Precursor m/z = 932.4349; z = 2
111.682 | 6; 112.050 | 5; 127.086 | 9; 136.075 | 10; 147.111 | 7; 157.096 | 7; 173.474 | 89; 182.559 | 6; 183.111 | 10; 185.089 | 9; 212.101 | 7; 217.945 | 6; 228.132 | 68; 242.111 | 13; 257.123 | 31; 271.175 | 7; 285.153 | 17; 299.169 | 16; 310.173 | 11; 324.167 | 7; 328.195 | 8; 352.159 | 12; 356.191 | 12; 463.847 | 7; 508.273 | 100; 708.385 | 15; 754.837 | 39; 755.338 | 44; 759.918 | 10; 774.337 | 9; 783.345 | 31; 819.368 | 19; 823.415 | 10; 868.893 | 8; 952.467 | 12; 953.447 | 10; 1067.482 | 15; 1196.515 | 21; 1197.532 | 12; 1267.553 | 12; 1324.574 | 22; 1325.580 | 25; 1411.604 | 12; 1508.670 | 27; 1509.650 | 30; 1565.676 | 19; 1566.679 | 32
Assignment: GAVAGPSGAEDEDSLPTYK [secure, 99%]
Modifications: none
Explained intensity: 67%
Bonds covered: 14 of 18
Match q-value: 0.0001
Species: Labeo rohita
Precursor neutral mass: 1862.855 Da
Peak assignments:
147.111 → y1
310.173 → y2
508.273 → y4
708.385 → y6
823.415 → y7
952.467 → y8
1067.482 → y9
1196.515 → y10
1267.553 → y11
1324.574 → y12
1411.604 → y13
1508.670 → y14
754.837 → y14++
1565.676 → y15
783.345 → y15++
228.132 → b3
299.169 → b4
356.191 → b5
774.337 → y15-H2O++
271.175 → a4
328.195 → a5
157.096 → internal PS-CO
185.089 → internal PS
242.111 → internal GPS
136.075 → imm. Y
755.338 → y14++ isotope
1325.580 → y12 isotope
1566.679 → y15 isotope

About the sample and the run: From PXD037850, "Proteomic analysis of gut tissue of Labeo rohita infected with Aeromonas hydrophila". The sample material stems from Labeo rohita. Proteomic comparison of intestine tissue of Labeo rohita (rohu) infected with Aeromonas hydrophila versus PBS-injected controls, sampled 48 hours after challenge. Label-free discovery proteomics on four pooled samples per group, with targeted SRM validation. Sample details: material: intestine tissue; treatment: vehicle (PBS injection); time: 48 hours post infection. The sample was digested using trypsin. Instrument: Orbitrap Fusion (fragmentation by HCD).